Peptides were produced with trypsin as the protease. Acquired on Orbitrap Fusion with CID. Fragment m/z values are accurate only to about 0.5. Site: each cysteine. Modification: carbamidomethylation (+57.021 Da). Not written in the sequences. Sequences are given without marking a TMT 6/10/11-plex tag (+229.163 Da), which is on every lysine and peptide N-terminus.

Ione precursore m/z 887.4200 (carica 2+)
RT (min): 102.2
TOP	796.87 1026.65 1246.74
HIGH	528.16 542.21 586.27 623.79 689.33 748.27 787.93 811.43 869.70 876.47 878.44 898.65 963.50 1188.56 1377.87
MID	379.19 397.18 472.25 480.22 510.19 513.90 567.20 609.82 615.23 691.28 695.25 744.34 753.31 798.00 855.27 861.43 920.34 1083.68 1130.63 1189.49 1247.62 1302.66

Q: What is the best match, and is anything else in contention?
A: LENPQSQGYMQSY (prob. 99%)

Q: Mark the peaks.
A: b7 at 1026.65, b9 at 1246.74, b10 at 1377.87, b5 at 811.43, b3 at 586.27, y6 at 748.27, parent-H2O++ at 878.44, y8 at 963.50, y10 at 1188.56, b6 at 898.65, y7 at 876.47, y4 at 528.16, b8 at 1083.68, b2 at 472.25, y3 at 397.18, y11 at 1302.66, y3-H2O at 379.19, b9 isotope at 1247.62, y10 isotope at 1189.49, y5 at 691.28, y4-H2O at 510.19

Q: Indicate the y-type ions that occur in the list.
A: y3, y4, y5, y6, y7, y8, y10 and y11.

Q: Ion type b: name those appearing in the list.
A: b2, b3, b5, b6, b7, b8, b9 and b10.

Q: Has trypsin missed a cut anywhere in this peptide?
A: Missed cleavages: none.

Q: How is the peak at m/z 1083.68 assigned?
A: The ion b8 accounts for m/z 1083.68: the first 8 residues (LENPQSQG), charge 1+.